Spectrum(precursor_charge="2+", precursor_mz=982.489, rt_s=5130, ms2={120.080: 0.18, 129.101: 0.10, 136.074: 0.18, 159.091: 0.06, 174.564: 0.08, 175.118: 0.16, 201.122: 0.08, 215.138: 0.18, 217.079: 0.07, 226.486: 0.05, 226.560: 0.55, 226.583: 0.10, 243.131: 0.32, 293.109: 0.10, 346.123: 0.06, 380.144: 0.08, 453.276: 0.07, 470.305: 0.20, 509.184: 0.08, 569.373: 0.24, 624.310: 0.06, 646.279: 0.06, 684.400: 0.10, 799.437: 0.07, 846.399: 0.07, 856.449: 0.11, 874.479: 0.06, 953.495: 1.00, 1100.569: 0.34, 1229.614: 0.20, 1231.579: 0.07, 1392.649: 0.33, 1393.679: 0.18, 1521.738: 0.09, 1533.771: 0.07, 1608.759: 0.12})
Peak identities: 120.080 is imm F | 136.074 is imm Y | 175.118 is y1 | 201.122 is int LS | 215.138 is a2 | 217.079 is int SE | 243.131 is b2 | 380.144 is int SEY | 453.276 is y4-17 | 470.305 is y4 | 509.184 is int SEYE | 569.373 is y5 | 684.400 is y6 | 799.437 is y7 | 846.399 is b7-18 | 856.449 is y8 | 953.495 is y9 | 1100.569 is y10 | 1229.614 is y11 | 1521.738 is y13 | 1608.759 is y14
Top candidate: ELLSEYEFPGDDVPVVR - 0.99
Cleavages seen: 12 of 16

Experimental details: Proteins run on SDS-PAGE (short or long migration), excised from a single band, with or without cysteine reduction/alkylation, trypsin digestion; Orbitrap Exploris 480 data-dependent acquisition. Recorded for this sample: material: tomb wall material. Proteolytic enzyme: trypsin. The mass spectrometer used for acquisition was Orbitrap Exploris 480.